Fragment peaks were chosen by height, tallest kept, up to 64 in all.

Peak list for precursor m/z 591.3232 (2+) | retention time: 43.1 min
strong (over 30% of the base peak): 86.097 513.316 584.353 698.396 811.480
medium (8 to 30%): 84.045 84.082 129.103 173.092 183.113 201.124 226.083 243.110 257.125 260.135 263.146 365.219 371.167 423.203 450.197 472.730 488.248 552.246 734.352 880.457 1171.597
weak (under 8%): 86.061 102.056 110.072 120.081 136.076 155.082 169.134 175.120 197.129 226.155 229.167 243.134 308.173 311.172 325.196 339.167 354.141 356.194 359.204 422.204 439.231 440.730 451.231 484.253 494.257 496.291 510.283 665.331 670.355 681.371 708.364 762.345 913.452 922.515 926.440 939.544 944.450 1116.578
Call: GANQLNAPARLG (0.90)
Error: +0.5 ppm
Source protein: Ameloblastin (AMBN, Q9NP70)
Residues: 247-258
Taxon: Homo sapiens
Residues the ladder does not order: G1-N3, P8-G12
Peaks accounted for:
84.045: imm. Q-NH3
86.097: imm. L/I
226.083: b3-NH3
243.110: b3
354.141: b4-NH3
356.194: NQL internal
371.167: b4
484.253: b5
496.291: y5-NH3
513.316: y5
584.353: y6
681.371: y7-NH3
698.396: y7
811.480: y8
922.515: y9-NH3
939.544: y9

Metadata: The origin of the sample is Homo sapiens. Keep in mind that nobody digested this sample with a protease before measuring it. Instrument used: Q Exactive.